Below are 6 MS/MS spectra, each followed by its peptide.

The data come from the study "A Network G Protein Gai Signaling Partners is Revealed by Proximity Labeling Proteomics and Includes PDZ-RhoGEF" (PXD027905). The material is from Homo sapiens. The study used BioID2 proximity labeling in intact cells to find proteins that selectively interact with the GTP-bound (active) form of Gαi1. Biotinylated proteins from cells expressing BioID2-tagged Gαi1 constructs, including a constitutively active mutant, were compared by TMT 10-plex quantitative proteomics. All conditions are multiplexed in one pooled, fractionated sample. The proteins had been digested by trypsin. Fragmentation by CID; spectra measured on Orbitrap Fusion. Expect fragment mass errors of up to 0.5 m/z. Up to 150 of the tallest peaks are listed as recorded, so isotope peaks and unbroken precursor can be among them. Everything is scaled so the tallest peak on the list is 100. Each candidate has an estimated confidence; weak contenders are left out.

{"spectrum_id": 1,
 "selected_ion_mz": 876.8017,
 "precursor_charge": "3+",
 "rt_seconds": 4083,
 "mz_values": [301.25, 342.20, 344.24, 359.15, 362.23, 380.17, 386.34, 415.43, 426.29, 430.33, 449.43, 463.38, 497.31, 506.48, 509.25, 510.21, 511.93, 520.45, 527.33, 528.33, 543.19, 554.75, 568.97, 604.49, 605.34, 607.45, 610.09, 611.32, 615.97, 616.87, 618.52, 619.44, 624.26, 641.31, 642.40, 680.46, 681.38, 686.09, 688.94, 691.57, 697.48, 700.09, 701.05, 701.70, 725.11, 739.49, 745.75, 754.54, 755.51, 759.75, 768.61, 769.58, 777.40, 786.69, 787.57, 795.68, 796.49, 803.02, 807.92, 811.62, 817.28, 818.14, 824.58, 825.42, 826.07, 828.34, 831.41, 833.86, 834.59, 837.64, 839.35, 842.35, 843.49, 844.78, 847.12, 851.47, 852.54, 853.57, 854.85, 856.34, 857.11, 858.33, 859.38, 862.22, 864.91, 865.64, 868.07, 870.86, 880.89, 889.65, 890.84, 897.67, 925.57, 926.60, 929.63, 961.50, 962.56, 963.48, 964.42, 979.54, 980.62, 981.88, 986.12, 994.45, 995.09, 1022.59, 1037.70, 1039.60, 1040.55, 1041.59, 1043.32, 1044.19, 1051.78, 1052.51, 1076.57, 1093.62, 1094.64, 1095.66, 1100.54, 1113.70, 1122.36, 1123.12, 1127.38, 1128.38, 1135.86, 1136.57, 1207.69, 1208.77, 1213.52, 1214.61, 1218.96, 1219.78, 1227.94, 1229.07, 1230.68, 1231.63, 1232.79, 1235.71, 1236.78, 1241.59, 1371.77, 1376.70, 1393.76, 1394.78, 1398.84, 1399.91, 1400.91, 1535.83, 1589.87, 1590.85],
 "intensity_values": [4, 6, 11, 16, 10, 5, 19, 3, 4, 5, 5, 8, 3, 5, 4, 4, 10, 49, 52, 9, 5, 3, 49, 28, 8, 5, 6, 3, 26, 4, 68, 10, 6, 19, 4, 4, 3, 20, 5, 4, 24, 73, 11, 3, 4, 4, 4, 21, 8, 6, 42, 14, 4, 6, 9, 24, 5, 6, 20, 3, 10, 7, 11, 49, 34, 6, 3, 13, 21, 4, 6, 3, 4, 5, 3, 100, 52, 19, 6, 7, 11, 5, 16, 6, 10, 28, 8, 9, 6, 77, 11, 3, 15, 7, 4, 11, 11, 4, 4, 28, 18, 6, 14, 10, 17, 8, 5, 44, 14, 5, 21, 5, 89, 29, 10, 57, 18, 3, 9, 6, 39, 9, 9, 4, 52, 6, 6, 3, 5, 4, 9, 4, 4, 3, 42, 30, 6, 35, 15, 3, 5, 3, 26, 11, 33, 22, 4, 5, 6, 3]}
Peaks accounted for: 359.15 is y3, 430.33 is y4, 527.33 is y5, 641.31 is y6, 754.54 is y7, 851.47 is y8, 979.54 is y9, 1093.62 is y10, 1230.68 is y11, 615.97 is y11^2+, 1393.76 is y12, 697.48 is y12^2+, 1589.87 is y14, 795.68 is y14^2+, 1122.36 is y21^2+, 386.34 is b1, 925.57 is b7, 1039.60 is b8, 520.45 is b8^2+, 1136.57 is b9, 1235.71 is b10, 618.52 is b10^2+, 1398.84 is b11, 700.09 is b11^2+, 1535.83 is b12, 768.61 is b12^2+, 825.42 is b13^2+, 889.65 is b14^2+, 994.45 is b16^2+, 1051.78 is b17^2+, 1100.54 is b18^2+, 1135.86 is b19^2+, 342.20 is y3-NH3, 961.50 is y9-H2O, 1076.57 is y10-NH3, 680.46 is b5-H2O, 1022.59 is b8-NH3, 568.97 is b9^2+ or y15^3+, 870.86 is precursor-H2O^3+, 528.33 is y5 isotope, 642.40 is y6 isotope, 755.51 is y7 isotope, 926.60 is b7 isotope, 980.62 is y9 isotope, 1040.55 is b8 isotope, 1094.64 is y10 isotope, 1231.63 is y11 isotope, 1236.78 is b10 isotope, 1394.78 is y12 isotope, 1399.91 is b11 isotope, 1590.85 is y14 isotope
Call: (+229.16)-RPAGSVQNPVYHNQPLNPAPSR (prob. 0.99)
Intensity explained: 63%; Order not fixed by the main ion series: P2-Q7, P20-R22

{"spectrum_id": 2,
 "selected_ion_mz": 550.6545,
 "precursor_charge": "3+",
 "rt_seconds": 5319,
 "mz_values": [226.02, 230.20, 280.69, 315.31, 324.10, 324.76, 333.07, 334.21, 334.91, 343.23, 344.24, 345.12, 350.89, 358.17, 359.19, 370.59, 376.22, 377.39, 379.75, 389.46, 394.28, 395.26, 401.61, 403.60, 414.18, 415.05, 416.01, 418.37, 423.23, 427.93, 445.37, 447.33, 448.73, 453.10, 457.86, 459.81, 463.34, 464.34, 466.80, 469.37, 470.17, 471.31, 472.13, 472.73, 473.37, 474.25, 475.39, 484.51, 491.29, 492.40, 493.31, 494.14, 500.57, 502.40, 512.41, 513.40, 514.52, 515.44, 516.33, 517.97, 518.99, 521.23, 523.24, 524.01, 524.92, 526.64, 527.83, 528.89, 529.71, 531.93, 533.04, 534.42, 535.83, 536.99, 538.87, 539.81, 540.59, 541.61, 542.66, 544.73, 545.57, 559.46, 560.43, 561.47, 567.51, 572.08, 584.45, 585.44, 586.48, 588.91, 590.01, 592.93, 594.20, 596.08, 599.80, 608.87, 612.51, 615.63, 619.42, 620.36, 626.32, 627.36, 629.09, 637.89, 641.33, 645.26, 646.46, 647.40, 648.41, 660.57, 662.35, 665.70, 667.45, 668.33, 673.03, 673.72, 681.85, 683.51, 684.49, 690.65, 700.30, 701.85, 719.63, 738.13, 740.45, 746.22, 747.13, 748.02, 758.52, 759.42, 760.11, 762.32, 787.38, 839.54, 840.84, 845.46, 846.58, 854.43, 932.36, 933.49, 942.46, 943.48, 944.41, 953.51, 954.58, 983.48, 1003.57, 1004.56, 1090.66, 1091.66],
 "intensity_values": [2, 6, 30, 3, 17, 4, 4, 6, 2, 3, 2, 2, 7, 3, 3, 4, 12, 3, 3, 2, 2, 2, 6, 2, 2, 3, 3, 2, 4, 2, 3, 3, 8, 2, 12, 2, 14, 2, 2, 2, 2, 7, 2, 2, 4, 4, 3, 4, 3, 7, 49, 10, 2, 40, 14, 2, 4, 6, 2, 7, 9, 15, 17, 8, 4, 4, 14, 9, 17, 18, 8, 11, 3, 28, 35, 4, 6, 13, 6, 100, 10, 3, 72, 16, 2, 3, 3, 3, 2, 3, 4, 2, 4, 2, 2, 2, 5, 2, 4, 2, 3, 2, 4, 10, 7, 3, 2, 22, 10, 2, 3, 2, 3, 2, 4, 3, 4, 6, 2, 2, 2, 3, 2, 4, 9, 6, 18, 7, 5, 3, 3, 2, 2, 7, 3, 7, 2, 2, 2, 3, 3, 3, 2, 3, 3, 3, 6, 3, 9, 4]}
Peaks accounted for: 376.22 is y1, 463.34 is y2, 560.43 is y3, 280.69 is y3^2+, 647.40 is y4, 343.23 is b1, 471.31 is b2, 758.52 is b5, 845.46 is b6, 1003.57 is b8, 502.40 is b8^2+, 1090.66 is b9, 637.89 is b11^2+, 740.45 is b5-H2O, 457.86 is b7-H2O^2+, 493.31 is b8-H2O^2+, 536.99 is b9-H2O^2+, 544.73 is precursor-H2O^3+, 377.39 is y1 isotope, 464.34 is y2 isotope, 472.13 is b2 isotope, 561.47 is y3 isotope, 648.41 is y4 isotope, 759.42 is b5 isotope, 846.58 is b6 isotope, 1004.56 is b8 isotope, 1091.66 is b9 isotope
Call: (+229.16)-IQSSLSSASPSK(+229.16) (prob. 0.99)
Intensity explained: 45%; Order not fixed by the main ion series: S3-L5, S7-A8

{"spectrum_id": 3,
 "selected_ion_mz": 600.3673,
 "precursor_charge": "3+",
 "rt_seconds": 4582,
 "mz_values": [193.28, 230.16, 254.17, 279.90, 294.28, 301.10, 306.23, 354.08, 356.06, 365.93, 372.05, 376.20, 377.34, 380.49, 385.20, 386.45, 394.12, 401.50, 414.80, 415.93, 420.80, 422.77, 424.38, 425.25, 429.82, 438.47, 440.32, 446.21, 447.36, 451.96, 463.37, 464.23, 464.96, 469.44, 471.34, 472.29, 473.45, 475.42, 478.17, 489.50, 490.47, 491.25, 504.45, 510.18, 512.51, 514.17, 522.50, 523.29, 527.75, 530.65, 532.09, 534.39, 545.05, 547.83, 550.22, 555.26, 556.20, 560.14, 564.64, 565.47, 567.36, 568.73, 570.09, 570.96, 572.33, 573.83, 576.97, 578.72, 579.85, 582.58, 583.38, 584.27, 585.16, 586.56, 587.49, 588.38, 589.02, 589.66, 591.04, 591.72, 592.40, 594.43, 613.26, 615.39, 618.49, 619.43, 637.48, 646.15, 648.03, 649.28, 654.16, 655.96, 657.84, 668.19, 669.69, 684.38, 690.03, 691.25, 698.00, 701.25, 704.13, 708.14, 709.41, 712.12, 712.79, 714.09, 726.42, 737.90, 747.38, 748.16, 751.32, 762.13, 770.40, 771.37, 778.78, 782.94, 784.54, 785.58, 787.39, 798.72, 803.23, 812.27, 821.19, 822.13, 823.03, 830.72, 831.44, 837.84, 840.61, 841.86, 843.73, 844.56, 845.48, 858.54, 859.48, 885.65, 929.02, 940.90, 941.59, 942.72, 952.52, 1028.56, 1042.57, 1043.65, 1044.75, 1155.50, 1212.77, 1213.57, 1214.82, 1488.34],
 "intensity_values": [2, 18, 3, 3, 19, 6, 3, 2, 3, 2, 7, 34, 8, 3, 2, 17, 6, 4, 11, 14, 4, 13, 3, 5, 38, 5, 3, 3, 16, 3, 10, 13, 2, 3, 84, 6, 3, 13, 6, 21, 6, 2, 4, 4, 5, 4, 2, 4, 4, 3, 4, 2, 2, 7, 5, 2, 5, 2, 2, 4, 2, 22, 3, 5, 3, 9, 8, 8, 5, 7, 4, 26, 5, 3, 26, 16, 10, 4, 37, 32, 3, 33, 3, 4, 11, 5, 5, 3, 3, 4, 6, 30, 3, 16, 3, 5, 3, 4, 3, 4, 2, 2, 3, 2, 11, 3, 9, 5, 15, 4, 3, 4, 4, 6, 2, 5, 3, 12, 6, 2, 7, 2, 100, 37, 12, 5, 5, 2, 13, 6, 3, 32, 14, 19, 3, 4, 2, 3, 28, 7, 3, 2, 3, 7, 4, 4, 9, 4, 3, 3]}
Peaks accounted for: 376.20 is y1, 489.50 is y2, 618.49 is y3, 747.38 is y4, 844.56 is y5, 422.77 is y5^2+, 941.59 is y6, 1028.56 is y7, 1212.77 is y9, 587.49 is b1, 294.28 is b1^2+, 386.45 is b3^2+, 858.54 is b4, 429.82 is b4^2+, 591.04 is b7^2+, 655.96 is b8^2+, 712.79 is b9^2+, 840.61 is b4-H2O, 471.34 is y6^2+ or y2-H2O, 594.43 is precursor-H2O^3+, 377.34 is y1 isotope, 490.47 is y2 isotope, 619.43 is y3 isotope, 845.48 is y5 isotope, 859.48 is b4 isotope, 942.72 is y6 isotope, 1213.57 is y9 isotope
Call: (+229.16)-K(+229.16)PSSPPEELK(+229.16) (prob. 0.99)
Intensity explained: 40%; Order not fixed by the main ion series: P2-S3

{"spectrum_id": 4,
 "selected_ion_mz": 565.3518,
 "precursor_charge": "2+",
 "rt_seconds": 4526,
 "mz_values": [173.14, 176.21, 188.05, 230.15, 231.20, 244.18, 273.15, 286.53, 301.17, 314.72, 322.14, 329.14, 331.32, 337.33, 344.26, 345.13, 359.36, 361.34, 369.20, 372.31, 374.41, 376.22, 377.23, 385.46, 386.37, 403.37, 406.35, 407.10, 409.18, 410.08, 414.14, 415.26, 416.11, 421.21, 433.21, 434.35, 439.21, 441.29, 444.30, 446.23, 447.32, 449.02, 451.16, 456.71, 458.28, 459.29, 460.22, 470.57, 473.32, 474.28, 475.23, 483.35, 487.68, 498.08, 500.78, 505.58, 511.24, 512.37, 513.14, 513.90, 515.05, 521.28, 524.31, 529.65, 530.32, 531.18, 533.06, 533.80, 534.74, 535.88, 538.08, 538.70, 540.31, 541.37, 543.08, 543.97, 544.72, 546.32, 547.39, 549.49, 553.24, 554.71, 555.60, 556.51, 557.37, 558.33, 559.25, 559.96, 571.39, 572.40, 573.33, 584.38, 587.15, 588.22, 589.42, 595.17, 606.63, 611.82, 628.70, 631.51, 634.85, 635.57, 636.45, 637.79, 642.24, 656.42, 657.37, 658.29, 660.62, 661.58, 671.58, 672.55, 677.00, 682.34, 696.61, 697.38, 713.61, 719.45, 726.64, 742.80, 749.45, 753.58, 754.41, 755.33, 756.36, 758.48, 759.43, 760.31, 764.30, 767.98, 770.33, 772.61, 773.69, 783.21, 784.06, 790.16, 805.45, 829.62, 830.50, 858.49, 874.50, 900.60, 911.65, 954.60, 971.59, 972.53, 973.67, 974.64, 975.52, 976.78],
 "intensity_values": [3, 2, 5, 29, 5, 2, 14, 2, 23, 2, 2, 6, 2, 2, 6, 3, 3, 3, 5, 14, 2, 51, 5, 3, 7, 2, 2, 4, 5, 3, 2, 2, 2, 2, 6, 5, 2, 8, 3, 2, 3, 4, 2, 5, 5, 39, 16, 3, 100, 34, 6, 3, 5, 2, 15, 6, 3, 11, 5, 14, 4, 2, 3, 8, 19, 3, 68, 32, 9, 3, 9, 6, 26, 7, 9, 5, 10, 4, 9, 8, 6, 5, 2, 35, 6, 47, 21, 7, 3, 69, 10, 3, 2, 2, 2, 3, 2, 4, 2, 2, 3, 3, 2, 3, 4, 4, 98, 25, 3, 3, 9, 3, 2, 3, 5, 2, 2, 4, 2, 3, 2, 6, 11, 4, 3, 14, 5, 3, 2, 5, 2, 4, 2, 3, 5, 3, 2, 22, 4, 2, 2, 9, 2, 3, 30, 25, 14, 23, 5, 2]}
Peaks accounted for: 376.22 is y1, 473.32 is y2, 671.58 is y4, 758.48 is y5, 829.62 is y6, 301.17 is b1, 372.31 is b2, 459.29 is b3, 657.37 is b5, 754.41 is b6, 441.29 is b3-H2O, 273.15 is a1, 344.26 is a2, 556.51 is precursor-H2O^2+, 377.23 is y1 isotope, 460.22 is b3 isotope, 474.28 is y2 isotope, 658.29 is b5 isotope, 672.55 is y4 isotope, 755.33 is b6 isotope, 759.43 is y5 isotope, 830.50 is y6 isotope
Call: (+229.16)-AASPTPK(+229.16) (prob. 0.98)
Intensity explained: 38%; Order not fixed by the main ion series: P4-T5

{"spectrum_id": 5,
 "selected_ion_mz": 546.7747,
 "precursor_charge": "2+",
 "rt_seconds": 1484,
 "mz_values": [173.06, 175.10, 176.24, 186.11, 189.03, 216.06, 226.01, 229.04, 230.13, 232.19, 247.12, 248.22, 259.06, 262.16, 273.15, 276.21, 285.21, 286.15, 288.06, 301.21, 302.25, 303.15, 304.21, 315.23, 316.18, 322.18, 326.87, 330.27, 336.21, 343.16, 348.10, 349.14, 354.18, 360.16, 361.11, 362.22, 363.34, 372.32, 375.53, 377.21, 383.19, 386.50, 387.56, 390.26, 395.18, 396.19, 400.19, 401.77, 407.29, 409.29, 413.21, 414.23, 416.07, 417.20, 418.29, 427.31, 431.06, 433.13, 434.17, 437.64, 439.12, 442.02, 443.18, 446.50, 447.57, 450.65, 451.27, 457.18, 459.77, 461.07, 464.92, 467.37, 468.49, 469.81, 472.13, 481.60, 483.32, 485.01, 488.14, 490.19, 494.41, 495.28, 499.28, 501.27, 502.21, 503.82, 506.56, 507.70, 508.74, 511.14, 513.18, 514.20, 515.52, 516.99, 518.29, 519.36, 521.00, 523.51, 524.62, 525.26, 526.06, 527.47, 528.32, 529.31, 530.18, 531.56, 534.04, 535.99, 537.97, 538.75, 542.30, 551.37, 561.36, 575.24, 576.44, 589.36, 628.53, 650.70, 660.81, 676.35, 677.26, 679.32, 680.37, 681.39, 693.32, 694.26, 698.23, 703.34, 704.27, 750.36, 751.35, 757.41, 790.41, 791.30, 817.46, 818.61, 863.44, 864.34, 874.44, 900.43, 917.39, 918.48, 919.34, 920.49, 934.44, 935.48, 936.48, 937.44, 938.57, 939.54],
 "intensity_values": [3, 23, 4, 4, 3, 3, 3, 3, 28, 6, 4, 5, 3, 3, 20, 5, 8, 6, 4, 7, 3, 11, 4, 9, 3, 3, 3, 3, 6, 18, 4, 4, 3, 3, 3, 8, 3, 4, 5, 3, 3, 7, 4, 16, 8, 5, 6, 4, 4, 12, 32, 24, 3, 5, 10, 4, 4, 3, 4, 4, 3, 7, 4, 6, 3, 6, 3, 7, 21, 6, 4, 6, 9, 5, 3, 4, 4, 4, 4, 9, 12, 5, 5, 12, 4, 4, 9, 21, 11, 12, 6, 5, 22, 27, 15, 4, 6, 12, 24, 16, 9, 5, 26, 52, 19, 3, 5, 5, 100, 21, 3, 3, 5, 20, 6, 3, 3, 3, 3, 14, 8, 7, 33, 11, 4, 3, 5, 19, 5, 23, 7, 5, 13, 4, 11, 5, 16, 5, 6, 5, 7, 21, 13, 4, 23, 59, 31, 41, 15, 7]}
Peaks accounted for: 175.10 is y1, 303.15 is y2, 417.20 is y3, 703.34 is y6, 390.26 is b1, 676.35 is b4, 790.41 is b5, 918.48 is b6, 400.19 is y3-NH3, 900.43 is b6-H2O, 362.22 is a1, 490.19 is a2, 501.27 is b2-NH3 or y4-NH3, 518.29 is b2 or y4, 575.24 is b3 or y5, 537.97 is precursor-H2O^2+, 677.26 is b4 isotope, 704.27 is y6 isotope, 791.30 is b5 isotope, 919.34 is b6 isotope
Call: (+229.16)-C(+57.02)QGTNQR (prob. 0.95)
Intensity explained: 22%; Order not fixed by the main ion series: Q2-T4

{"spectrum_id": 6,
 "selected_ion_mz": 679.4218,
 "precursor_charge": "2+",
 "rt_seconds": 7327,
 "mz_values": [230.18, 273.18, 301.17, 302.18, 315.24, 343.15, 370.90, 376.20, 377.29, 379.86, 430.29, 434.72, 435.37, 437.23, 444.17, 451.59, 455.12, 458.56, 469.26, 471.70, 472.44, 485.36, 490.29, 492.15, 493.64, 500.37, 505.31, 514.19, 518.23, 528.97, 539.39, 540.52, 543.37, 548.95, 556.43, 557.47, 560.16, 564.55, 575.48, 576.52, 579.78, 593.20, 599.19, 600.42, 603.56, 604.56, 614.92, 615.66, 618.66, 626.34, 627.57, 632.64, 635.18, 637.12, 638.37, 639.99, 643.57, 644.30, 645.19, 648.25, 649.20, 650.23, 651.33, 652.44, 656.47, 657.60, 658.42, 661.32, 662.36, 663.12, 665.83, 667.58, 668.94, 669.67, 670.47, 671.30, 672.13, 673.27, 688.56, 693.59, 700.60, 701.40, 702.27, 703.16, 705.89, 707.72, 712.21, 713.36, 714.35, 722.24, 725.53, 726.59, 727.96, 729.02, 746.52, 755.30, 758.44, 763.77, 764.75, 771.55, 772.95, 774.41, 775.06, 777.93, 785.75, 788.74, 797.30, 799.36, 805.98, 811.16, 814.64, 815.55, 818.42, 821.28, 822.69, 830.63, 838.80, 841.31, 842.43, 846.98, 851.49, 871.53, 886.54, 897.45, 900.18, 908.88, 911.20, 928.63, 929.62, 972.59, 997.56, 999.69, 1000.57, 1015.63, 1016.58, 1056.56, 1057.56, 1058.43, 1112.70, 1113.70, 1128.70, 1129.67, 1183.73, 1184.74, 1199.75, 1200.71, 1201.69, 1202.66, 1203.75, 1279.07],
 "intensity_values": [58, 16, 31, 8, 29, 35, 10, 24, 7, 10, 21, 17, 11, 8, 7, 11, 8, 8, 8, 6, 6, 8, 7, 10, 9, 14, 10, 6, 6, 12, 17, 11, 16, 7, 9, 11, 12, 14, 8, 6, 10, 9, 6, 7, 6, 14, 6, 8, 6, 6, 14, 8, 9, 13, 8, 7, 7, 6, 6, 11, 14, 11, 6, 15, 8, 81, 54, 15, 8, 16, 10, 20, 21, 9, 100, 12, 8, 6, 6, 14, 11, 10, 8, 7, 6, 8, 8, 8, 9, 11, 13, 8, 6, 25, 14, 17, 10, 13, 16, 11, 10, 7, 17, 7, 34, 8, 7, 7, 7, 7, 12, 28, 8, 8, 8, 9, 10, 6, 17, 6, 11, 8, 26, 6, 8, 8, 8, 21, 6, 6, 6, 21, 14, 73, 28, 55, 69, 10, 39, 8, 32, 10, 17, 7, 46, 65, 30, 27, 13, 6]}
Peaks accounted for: 472.44 is y4, 600.42 is y5, 301.17 is y5^2+, 815.55 is y7, 928.63 is y8, 1015.63 is y9, 343.15 is b1, 430.29 is b2, 543.37 is b3, 657.60 is b4, 758.44 is b5, 886.54 is b6, 999.69 is b7, 1112.70 is b8, 1183.73 is b9, 997.56 is y9-H2O, 315.24 is a1, 670.47 is precursor-H2O^2+, 929.62 is y8 isotope, 1000.57 is b7 isotope, 1016.58 is y9 isotope, 1113.70 is b8 isotope, 1184.74 is b9 isotope
Call: (+229.16)-LSINTQLLAR (prob. 0.99)
Intensity explained: 28%; Order not fixed by the main ion series: none